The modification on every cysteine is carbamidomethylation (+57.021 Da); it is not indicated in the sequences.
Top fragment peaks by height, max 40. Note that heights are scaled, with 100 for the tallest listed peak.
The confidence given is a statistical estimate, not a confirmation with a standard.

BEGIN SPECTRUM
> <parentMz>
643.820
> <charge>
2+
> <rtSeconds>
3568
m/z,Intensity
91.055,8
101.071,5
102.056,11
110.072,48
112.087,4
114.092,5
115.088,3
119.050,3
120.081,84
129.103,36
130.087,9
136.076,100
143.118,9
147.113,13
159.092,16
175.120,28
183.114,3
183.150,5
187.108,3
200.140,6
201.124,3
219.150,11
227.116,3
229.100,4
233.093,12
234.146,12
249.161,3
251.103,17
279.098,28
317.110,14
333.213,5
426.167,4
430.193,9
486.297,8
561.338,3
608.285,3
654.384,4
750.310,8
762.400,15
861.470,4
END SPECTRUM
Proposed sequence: YDFVSNDLVSK
Estimated confidence: firm, 99%
Elemental formula: C58H87N13O20
Theoretical neutral mass: 1285.6190 Da
Share of listed intensity explained: 62%
Ions assigned: 120.081 = imm. F | 129.103 = y1-H2O | 130.087 = y1-NH3 | 136.076 = imm. Y | 147.113 = y1 | 187.108 = internal VS | 234.146 = y2 | 251.103 = a2 | 279.098 = b2 | 317.110 = internal SND | 333.213 = y3 | 426.167 = b3 | 430.193 = internal SNDL | 762.400 = y7 | 861.470 = y8

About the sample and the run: The sample under study is from Arabidopsis thaliana. Recorded for this sample: strain: Col-0; material: roots; treatment: naphthyl acetic acid; dose: 5 µM; time: 3 days after treatment (17 days growth); medium: 0.3x Murashige and Skoog, 1% sucrose, liquid; extract: anti-GFP co-immunoprecipitation of crosslinked microsomes. Enzyme used for proteolysis: trypsin. Recorded on Q Exactive.